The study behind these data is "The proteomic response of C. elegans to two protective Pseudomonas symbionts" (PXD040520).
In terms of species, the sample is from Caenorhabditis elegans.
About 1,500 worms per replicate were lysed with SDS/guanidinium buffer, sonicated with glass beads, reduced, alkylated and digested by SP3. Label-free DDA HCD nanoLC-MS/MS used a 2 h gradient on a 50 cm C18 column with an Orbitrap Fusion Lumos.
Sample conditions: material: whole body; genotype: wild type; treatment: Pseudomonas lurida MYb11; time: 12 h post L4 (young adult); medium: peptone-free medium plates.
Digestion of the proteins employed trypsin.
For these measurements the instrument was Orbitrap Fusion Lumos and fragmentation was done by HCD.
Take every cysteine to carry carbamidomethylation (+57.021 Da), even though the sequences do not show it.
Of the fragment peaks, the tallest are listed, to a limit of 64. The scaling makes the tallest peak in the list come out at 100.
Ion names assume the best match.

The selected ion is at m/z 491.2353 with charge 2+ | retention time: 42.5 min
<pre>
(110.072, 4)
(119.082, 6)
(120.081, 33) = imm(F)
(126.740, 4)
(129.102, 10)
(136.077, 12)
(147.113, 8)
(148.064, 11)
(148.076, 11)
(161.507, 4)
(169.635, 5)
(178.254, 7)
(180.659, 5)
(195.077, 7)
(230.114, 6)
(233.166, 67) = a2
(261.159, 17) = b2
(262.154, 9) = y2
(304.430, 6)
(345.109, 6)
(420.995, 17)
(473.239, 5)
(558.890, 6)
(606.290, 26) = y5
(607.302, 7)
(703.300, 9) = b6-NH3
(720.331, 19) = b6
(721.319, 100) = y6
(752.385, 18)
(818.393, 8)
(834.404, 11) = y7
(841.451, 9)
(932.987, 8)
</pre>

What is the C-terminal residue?
R = arginine.

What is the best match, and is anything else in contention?
FIDTNESR, 98%

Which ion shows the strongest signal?
m/z 721.319 is y6: the last 6 residues (DTNESR), charge 1+.

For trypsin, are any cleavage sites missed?
No missed sites.

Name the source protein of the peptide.
LEM protein 2 (lem-2, Q9XTB5), residues 465 to 472.